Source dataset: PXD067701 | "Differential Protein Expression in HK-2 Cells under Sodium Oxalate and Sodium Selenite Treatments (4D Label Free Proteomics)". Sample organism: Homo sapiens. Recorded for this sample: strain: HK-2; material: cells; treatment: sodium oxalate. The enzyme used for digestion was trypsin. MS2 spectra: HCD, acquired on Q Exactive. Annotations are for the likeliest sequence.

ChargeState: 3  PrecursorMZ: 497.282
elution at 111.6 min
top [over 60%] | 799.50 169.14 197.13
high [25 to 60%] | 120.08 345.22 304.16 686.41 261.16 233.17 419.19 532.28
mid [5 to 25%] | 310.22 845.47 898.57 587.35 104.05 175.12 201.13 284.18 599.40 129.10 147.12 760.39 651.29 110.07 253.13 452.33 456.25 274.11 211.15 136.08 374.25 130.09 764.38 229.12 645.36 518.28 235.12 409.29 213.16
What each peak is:
175.12 y1
304.16 y2
419.19 y3
532.28 y4
645.36 y5
760.39 y6
452.33 b4
599.40 b5
845.47 b7
374.25 int. LLF
104.05 immonium M
120.08 immonium F
Peptide matches:
* KPLLFMDLLDER (very high, 99%)
Intensity explained: 29%; Bond coverage: 8 of 11; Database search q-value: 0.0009; From protein: U3 small nucleolar RNA-associated protein 4 homolog (UTP4, Q969X6); Residues: 648-659; Protein's organism: Homo sapiens; Peptide ends: one end was not made by the enzyme; Residues whose order the peaks leave open: K1-L4